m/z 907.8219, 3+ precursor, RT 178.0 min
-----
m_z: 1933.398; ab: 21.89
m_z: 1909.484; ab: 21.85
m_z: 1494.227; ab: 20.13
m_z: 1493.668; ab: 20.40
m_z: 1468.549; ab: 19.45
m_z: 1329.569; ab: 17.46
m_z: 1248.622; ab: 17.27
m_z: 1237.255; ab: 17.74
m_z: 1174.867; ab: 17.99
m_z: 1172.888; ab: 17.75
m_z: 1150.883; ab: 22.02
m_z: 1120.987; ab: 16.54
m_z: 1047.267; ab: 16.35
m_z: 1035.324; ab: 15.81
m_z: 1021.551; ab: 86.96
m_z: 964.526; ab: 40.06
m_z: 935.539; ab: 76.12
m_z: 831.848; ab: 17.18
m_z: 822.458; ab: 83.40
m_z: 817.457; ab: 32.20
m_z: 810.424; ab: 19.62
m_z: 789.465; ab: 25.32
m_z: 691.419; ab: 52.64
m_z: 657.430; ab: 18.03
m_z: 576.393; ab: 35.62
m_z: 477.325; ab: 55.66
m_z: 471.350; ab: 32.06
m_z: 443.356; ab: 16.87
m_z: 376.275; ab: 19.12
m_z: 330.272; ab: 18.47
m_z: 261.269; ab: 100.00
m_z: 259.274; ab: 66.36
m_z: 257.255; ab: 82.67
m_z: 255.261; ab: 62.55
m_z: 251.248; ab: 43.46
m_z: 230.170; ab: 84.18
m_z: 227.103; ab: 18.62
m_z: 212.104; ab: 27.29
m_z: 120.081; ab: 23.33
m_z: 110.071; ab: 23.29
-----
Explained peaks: F immonium at 120.08; int. PN at 212.10; int. PE at 227.10; cleaved tag at 230.17; a1 at 330.27; y1 at 376.28; a2 at 443.36; b2 at 471.35; y2 at 477.33; y3 at 576.39; b3 at 657.43; y4 at 691.42; a4 at 789.47; b4 at 817.46; y5 at 822.46; y6 at 935.54; b5 at 964.53; b6 at 1021.55
Peptide call: K[TMT6plex]IWC[Carbamidomethyl]FGPEGTGPNLLMDVTK[TMT6plex]
Est. probability: 98%
Modified residues: a TMT 6/10/11-plex tag on K1, carbamidomethylation on C4 and a TMT 6/10/11-plex tag on K20
Calculated mass: 2720.4436 Da
Precursor error: +0.1 ppm
Bonds covered: 11 of 19
From protein: Elongation factor 2 (MGAL_10B026869, A0A8B6EYD8)
Position in protein: 632-651
Protein's organism: Mytilus galloprovincialis
Precursor neutral mass: 2720.444 Da
Stretches of unproven order: K1-I2, P7-L14

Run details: The biological source of the sample is Mytilus galloprovincialis. Sample details: run type: fraction series; material: gills; mixed conditions: control, solvent control (acetone) and TDCPP 10 µg/L at 7 and 28 days; extract: high pH reversed-phase peptide fraction; fraction: fraction 7. Protein cleavage by trypsin. Instrument: LTQ Orbitrap Elite.